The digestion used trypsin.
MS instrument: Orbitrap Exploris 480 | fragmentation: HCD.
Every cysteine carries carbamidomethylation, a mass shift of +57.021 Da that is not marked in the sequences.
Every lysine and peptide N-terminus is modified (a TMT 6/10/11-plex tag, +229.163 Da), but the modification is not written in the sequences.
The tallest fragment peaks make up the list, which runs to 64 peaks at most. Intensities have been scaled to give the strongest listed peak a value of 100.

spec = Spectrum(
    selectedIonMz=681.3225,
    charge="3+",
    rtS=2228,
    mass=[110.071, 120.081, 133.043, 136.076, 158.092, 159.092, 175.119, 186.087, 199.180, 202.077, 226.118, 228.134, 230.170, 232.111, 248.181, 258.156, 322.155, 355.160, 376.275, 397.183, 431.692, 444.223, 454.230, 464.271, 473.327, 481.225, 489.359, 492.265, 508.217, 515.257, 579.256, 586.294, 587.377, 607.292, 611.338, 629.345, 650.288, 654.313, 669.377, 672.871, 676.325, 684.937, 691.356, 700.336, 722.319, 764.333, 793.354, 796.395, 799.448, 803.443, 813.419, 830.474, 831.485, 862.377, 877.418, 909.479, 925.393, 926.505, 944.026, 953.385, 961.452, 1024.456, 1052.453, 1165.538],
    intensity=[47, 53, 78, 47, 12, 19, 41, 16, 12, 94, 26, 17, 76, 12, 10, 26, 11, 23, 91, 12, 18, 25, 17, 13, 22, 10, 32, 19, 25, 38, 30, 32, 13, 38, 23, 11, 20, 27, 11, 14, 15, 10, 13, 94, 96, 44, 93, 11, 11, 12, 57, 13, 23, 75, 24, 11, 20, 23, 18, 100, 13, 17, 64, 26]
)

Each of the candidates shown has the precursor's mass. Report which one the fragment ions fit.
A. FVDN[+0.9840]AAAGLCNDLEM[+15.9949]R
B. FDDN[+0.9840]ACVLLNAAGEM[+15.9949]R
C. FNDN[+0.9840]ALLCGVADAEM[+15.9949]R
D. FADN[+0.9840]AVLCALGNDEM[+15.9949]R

FDDN[+0.9840]ACVLLNAAGEM[+15.9949]R, choice B. For the b and y ions, the match counts are 5 for A, 14 for B, 2 for C and 2 for D.

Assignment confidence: very high
Fragment matches:
* 120.081 = F immonium
* 133.043 = C(cam) immonium
* 158.092 = y1-NH3
* 175.119 = y1
* 230.170 = cleaved tag
* 258.156 = y2-CH4SO
* 322.155 = y2
* 444.223 = y4-CH4SO
* 464.271 = a2
* 492.265 = b2
* 508.217 = y4
* 515.257 = y5-CH4SO
* 579.256 = y5
* 586.294 = y6-CH4SO
* 607.292 = b3
* 650.288 = y6
* 700.336 = y7-CH4SO
* 722.319 = b4
* 764.333 = y7
* 793.354 = b5
* 813.419 = y8-CH4SO
* 877.418 = y8
* 925.393 = a6
* 926.505 = y9-CH4SO
* 953.385 = b6
* 1024.456 = a7
* 1052.453 = b7
* 1165.538 = b8